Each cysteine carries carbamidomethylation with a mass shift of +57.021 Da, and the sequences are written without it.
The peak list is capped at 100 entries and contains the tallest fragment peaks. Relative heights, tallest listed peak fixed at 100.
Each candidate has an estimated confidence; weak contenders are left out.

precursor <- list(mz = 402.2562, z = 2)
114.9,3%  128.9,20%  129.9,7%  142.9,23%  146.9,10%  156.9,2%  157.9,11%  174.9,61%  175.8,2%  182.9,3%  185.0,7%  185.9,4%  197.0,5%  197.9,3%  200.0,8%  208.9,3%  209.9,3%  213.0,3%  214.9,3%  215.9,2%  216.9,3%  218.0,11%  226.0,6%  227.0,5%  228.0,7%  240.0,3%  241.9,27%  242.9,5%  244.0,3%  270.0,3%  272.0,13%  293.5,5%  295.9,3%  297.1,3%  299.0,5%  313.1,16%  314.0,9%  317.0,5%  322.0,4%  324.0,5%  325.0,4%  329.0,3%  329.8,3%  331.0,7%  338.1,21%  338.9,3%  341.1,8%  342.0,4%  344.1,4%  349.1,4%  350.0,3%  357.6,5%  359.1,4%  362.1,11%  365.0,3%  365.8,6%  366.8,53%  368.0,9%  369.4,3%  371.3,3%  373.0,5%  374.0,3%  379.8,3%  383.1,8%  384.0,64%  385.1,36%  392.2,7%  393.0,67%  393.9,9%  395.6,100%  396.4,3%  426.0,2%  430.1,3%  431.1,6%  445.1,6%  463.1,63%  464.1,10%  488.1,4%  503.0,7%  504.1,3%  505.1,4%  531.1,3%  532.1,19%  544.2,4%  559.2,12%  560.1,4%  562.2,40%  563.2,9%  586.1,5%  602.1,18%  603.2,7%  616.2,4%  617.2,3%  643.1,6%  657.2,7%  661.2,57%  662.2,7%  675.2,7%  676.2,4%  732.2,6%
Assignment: AGLVTSKK
Est. probability: 0.98
Other contenders: nothing close
PTMs: none | Formula: C35H66N10O11 | Monoisotopic mass: 802.4913 Da | Error: +8.2 ppm | Explained intensity: 33% | Bonds covered: 6 of 7 | Protein: Uncharacterized protein YaiL (yaiL, P51024) | Residues the ladder does not order: S6-K7
Peak labels:
b2	128.9
y1	146.9
b3	241.9
a4	313.1
y6 2+	338.1
b4	341.1
y3-H2O	344.1
y3	362.1
y7 2+	366.8
precursor-H2O 2+	393.0
y4-H2O	445.1
y4	463.1
y4 iso1	464.1
y5-H2O	544.2
y5	562.2
y5 iso1	563.2

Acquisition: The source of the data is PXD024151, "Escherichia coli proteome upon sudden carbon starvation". Sample source (organism): Escherichia coli. Sample conditions: material: cells. The proteins underwent trypsin digestion. Spectra were recorded on LTQ Orbitrap Elite using CID fragmentation. Fragment m/z values are accurate only to about 0.5.